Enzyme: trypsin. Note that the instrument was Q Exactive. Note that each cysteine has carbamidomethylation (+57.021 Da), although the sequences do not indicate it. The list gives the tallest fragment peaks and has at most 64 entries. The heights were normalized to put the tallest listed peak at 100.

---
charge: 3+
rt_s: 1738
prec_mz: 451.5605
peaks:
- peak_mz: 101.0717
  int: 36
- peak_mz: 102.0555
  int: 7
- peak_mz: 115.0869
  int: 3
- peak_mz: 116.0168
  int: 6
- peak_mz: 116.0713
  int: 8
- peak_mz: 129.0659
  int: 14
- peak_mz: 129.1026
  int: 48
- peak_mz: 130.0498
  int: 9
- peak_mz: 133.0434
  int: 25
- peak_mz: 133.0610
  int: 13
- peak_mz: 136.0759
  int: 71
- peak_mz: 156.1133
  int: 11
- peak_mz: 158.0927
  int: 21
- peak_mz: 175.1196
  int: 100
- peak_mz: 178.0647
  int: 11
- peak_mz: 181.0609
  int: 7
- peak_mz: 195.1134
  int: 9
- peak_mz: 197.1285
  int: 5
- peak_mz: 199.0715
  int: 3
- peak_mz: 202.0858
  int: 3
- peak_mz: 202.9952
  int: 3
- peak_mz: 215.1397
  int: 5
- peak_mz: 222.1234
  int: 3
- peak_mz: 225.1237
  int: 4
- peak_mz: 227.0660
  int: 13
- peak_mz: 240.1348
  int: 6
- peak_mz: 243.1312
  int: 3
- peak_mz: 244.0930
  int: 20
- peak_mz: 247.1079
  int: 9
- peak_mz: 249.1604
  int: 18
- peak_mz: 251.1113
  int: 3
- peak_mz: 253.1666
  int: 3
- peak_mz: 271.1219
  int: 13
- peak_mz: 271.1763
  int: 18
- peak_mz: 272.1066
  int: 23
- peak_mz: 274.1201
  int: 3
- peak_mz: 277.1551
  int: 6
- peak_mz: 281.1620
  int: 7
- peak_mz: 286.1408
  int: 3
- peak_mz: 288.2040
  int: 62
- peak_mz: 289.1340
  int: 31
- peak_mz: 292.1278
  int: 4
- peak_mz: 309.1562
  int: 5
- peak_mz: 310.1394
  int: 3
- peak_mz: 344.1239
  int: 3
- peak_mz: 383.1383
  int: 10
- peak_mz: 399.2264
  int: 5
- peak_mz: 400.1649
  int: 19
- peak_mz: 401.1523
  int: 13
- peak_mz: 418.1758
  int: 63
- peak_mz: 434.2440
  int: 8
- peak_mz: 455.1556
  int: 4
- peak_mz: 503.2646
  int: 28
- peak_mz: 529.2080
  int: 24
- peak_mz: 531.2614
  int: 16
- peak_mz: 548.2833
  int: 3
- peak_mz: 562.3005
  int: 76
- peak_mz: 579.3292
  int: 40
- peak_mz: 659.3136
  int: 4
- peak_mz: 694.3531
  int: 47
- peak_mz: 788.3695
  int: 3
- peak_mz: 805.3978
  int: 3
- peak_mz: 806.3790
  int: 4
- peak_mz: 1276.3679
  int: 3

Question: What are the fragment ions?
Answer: y1 +R (175.1196) | y2 +L (288.2040) | y4 +QY (579.3292) | y5 +D (694.3531) | b2 +CK (289.1340) | b3 +E (418.1758) | b4 +L (531.2614) | y1-NH3 (158.0927) | y2-NH3 (271.1763) | y3-NH3 (434.2440) | y4-NH3 (562.3005) | b2-H2O (271.1219) | b2-NH3 (272.1066) | b3-H2O (400.1649) | b3-NH3 (401.1523) | a1 (133.0434) | a4 (503.2646) | internal-QD (244.0930) | internal-YL-CO (249.1604) | internal-YL (277.1551) | internal-QY (292.1278) | imm. Q (101.0717) | imm. E (102.0555) | imm. Y (136.0759)

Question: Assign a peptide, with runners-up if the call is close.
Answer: CKELQDQYLR (secure)

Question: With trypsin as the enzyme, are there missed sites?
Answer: No cut occurred after K2, so the count is 1.

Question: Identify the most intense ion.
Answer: The annotation at m/z 175.1196 is y1, which stands for the last residue (R), charge 1+.